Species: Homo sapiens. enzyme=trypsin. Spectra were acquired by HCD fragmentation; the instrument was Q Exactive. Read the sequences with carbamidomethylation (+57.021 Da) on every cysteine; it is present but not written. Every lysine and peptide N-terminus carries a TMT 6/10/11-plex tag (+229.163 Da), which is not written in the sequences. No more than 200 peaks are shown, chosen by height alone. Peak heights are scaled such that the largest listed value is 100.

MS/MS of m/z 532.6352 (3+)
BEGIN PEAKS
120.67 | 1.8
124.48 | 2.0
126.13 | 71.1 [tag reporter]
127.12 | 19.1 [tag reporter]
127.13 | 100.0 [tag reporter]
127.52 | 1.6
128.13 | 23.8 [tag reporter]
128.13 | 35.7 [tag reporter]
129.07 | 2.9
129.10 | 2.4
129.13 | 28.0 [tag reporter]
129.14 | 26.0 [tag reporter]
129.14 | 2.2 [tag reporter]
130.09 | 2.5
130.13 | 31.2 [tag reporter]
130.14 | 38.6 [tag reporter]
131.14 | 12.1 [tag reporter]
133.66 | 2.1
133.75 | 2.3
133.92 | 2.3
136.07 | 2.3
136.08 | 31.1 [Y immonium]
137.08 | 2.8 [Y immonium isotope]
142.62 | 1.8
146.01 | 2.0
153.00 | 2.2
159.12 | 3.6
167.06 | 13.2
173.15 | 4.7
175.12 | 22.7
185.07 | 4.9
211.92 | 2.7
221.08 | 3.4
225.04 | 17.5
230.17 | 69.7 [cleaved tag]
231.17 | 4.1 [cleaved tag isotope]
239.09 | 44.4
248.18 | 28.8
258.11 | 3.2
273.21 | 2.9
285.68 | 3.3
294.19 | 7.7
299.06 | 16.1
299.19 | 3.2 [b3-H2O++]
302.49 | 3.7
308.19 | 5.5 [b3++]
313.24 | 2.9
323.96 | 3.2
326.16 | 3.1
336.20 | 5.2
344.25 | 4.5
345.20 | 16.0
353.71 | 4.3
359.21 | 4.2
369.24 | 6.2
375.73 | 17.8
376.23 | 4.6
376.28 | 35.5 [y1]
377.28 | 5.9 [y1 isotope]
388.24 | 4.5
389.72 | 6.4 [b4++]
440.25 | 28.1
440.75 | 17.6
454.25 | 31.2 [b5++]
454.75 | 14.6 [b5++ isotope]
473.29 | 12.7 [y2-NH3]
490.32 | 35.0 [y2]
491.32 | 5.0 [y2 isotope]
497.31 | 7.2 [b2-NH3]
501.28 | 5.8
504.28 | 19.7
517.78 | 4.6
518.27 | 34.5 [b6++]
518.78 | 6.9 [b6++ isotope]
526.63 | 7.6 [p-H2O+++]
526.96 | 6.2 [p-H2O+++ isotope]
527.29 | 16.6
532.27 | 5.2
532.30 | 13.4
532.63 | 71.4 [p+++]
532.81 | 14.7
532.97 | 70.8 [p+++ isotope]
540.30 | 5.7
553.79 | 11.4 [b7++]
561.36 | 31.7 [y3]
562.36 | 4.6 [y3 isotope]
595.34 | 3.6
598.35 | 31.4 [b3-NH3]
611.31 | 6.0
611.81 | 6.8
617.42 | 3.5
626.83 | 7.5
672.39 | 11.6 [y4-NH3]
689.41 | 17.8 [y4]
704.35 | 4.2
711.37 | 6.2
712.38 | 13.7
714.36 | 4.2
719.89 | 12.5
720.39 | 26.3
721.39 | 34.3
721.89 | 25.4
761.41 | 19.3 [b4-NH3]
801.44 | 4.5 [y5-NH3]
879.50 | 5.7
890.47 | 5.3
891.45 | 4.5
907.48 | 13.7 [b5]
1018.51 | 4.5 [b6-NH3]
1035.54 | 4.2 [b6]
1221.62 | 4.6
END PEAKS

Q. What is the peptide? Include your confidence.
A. RQTYEQANK, probability 0.99

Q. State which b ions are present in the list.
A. b3, b4, b5, b6 and b7.

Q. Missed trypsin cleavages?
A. Number missed: 1, directly after R1.

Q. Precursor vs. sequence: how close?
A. Referenced to the computed m/z of 532.6350, the error is +0.3 ppm.